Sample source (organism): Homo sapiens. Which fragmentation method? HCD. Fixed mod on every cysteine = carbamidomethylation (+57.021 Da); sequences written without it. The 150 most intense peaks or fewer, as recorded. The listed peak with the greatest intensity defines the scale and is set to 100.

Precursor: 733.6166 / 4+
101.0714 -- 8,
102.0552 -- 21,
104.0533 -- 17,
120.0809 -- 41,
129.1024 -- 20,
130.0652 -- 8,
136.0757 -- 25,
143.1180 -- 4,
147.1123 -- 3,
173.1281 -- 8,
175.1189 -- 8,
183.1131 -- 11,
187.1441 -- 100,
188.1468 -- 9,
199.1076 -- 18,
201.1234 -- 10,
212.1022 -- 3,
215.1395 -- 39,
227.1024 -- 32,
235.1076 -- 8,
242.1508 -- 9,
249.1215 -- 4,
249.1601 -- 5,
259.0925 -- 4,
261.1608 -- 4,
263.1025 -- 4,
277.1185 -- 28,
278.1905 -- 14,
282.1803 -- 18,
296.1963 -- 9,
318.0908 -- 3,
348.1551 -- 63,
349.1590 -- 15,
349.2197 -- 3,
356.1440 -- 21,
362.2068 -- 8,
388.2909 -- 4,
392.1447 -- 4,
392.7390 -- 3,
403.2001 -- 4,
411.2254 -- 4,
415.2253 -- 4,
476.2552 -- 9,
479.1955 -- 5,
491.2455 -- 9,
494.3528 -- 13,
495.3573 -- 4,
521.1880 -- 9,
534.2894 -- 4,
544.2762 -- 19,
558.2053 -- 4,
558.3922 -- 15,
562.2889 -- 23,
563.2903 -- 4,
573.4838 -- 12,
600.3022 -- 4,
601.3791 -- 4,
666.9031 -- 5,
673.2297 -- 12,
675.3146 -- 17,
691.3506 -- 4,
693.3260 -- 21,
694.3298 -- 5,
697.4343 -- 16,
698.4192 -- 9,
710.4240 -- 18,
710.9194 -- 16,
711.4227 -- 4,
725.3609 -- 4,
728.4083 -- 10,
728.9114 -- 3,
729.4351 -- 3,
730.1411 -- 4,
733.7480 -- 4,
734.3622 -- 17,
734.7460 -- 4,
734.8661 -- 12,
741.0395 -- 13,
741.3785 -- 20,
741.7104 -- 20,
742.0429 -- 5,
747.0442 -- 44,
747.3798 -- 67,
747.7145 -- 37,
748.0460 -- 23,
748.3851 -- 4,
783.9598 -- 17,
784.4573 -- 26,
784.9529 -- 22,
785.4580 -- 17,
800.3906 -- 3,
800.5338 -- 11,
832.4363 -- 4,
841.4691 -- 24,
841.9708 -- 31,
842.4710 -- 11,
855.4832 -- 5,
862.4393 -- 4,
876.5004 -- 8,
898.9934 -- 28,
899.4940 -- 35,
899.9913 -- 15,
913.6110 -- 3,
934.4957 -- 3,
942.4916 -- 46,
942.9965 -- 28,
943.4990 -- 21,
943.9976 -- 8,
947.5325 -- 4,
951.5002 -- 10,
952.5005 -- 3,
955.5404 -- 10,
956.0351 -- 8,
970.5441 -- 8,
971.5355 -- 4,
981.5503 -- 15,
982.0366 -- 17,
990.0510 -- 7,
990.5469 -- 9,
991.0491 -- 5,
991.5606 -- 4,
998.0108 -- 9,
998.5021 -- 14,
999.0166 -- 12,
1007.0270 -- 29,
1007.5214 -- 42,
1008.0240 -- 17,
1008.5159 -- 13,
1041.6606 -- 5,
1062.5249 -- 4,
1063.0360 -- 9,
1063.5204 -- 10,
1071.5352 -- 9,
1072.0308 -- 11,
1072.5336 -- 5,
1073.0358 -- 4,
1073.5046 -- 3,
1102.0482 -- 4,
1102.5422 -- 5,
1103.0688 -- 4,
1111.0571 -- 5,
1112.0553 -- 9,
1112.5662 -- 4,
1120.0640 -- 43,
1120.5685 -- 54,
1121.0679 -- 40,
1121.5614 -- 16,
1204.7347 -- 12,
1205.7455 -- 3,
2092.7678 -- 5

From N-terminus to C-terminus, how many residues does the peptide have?
Residue count: 25.

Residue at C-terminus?
Asparagine, N.

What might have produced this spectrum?
TLFEAMPEESDDFSQYQLKGLLKKN (0.99)

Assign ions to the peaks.
immonium Q	101.0714
immonium E	102.0552
immonium M	104.0533
immonium F	120.0809
immonium Y	136.0757
a2	187.1441
a2 isotope	188.1468
int PE-CO	199.1076
b2	215.1395
int PE	227.1024
int FS	235.1076
int QL	242.1508
int FE-CO	249.1215
int EE	259.0925
y2	261.1608
int DF	263.1025
int FE	277.1185
int SDD	318.0908
int FEA	348.1551
int FEA isotope	349.1590
int PEE	356.1440
b3	362.2068
int FEAM	479.1955
b4	491.2455
a5	534.2894
b5-H2O	544.2762
int PEESD	558.2053
b5	562.2889
b5 isotope	563.2903
y11^2+	666.9031
int PEESDD	673.2297
b6-H2O	675.3146
b6	693.3260
b6 isotope	694.3298
y12^2+	710.4240
y12^2+ isotope	710.9194
y12^2+ 2nd isotope	711.4227
y19^3+	747.0442
y19^3+ isotope	747.3798
y19^3+ 2nd isotope	747.7145
y19^3+ 3rd isotope	748.0460
y13^2+	783.9598
y13^2+ isotope	784.4573
y13^2+ 2nd isotope	784.9529
y13^2+ 3rd isotope	785.4580
y7	800.5338
y14^2+	841.4691
y14^2+ isotope	841.9708
y14^2+ 2nd isotope	842.4710
y15^2+	898.9934
y15^2+ isotope	899.4940
y15^2+ 2nd isotope	899.9913
y8	913.6110
y16^2+	942.4916
y16^2+ isotope	942.9965
y16^2+ 2nd isotope	943.4990
y16^2+ 3rd isotope	943.9976
y17-H2O^2+	998.0108
y17-NH3^2+	998.5021
y17^2+	1007.0270
y17^2+ isotope	1007.5214
y17^2+ 2nd isotope	1008.0240
y9	1041.6606
y18-H2O^2+	1062.5249
y18-NH3^2+	1063.0360
y18^2+	1071.5352
y18^2+ isotope	1072.0308
y18^2+ 2nd isotope	1072.5336
y18^2+ 3rd isotope	1073.0358
y19-H2O^2+	1111.0571
y19^2+	1120.0640
y19^2+ isotope	1120.5685
y19^2+ 2nd isotope	1121.0679
y19^2+ 3rd isotope	1121.5614
y10	1204.7347
y10 isotope	1205.7455